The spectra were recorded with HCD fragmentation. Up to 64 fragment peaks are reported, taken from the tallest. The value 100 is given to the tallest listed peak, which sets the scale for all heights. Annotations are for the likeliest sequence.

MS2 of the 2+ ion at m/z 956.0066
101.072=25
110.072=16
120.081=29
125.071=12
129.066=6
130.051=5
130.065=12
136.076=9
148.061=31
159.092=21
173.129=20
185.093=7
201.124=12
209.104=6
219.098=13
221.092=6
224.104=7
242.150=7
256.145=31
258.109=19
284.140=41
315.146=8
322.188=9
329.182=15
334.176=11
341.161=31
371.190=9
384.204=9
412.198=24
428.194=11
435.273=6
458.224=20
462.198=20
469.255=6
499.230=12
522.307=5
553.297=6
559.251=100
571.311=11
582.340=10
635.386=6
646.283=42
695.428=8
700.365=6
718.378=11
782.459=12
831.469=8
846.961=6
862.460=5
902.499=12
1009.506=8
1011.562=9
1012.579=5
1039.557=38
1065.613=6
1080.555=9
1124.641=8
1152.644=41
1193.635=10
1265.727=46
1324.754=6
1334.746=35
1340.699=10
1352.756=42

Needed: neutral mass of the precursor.
Computed: 1909.999 Da. Method: (m/z − 1.00728) × 2.

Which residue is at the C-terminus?
E, glutamate.

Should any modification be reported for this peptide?
Modifications to report: none.

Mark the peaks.
imm Q at 101.072 | imm H at 110.072 | imm F at 120.081 | internal GA at 129.066 | y_1-H2O at 130.051 | y_1 at 148.061 | imm W at 159.092 | a_2 at 173.129 | internal SP at 185.093 | b_2 at 201.124 | internal AH at 209.104 | y_2 at 219.098 | internal LQ at 242.150 | internal PW-CO at 256.145 | y_3-H2O at 258.109 | internal PW at 284.140 | internal WGA at 315.146 | internal LAH at 322.188 | b_3 at 329.182 | internal PWG at 341.161 | internal LQE at 371.190 | internal PWGA at 412.198 | internal SPWG at 428.194 | internal LAHI at 435.273 | b_4 at 458.224 | y_4 at 462.198 | internal FLAH at 469.255 | b_5-H2O at 553.297 | y_5 at 559.251 | b_5 at 571.311 | y_6 at 646.283 | b_6-H2O at 700.365 | b_6 at 718.378 | b_7 at 831.469 | b_15^2 at 846.961 | b_8 at 902.499 | y_9 at 1009.506 | a_9 at 1011.562 | b_9 at 1039.557 | y_10 at 1080.555 | a_10 at 1124.641 | b_10 at 1152.644 | y_11 at 1193.635 | b_11 at 1265.727 | b_12-H2O at 1334.746 | y_12 at 1340.699 | b_12 at 1352.756

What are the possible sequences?
SLQELFLAHILSPWGAE 99%